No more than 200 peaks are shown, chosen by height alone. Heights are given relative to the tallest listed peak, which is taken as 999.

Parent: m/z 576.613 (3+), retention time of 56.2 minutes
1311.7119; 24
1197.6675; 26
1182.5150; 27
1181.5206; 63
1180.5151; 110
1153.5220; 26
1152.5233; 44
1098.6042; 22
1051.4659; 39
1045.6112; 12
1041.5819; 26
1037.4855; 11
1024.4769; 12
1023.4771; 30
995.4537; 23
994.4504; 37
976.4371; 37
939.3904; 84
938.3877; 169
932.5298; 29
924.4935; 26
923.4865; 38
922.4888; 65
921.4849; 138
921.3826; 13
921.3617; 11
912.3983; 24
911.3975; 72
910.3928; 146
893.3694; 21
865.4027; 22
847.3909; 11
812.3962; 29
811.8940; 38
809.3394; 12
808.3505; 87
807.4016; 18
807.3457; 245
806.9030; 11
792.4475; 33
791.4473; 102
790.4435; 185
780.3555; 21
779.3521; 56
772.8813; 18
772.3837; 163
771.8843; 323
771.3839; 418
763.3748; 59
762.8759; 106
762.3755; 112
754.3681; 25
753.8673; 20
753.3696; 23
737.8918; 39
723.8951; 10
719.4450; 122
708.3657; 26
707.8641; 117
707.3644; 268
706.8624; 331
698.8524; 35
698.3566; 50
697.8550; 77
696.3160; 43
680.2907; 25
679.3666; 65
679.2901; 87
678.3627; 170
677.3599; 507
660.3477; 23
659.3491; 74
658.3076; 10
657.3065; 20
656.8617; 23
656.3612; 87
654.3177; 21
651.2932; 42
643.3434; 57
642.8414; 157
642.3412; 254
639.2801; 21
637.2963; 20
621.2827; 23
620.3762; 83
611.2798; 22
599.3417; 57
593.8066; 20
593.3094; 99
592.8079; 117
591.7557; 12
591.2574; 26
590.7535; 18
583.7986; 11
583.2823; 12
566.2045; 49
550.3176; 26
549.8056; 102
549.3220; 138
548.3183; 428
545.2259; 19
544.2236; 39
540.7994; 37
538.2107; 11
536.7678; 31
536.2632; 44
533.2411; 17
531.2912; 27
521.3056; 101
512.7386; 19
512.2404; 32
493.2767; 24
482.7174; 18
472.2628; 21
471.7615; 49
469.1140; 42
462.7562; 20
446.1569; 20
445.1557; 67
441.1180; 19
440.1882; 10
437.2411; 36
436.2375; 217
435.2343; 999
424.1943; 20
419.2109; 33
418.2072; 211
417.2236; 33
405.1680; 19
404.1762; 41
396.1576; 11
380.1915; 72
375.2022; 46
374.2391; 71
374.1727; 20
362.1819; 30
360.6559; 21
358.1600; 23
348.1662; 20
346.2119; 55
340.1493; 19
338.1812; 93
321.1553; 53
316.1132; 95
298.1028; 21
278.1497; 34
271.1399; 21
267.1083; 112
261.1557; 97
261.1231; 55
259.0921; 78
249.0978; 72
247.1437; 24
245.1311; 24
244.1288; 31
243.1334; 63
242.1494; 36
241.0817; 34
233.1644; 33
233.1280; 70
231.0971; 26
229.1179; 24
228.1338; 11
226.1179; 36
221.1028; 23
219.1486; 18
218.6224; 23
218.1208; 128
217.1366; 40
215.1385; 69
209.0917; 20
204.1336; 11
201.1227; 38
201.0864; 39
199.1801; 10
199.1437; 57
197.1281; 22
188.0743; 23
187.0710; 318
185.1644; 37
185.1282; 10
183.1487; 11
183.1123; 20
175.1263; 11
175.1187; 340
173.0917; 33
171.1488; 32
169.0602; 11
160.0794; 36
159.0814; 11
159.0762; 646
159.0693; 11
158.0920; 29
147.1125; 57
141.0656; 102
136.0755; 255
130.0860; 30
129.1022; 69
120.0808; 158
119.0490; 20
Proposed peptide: unassigned

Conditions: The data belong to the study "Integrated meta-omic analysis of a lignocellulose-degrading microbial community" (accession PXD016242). Recorded for this sample: organism: SEM1b microbial consortium (Ruminiclostridium thermocellum, Coprothermobacter proteolyticus, Methanothermobacter thermautotrophicus and others); material: cells from culture; medium: spruce cellulose medium; time: 18 h. Digestion: trypsin. Which instrument and fragmentation? Q Exactive and HCD.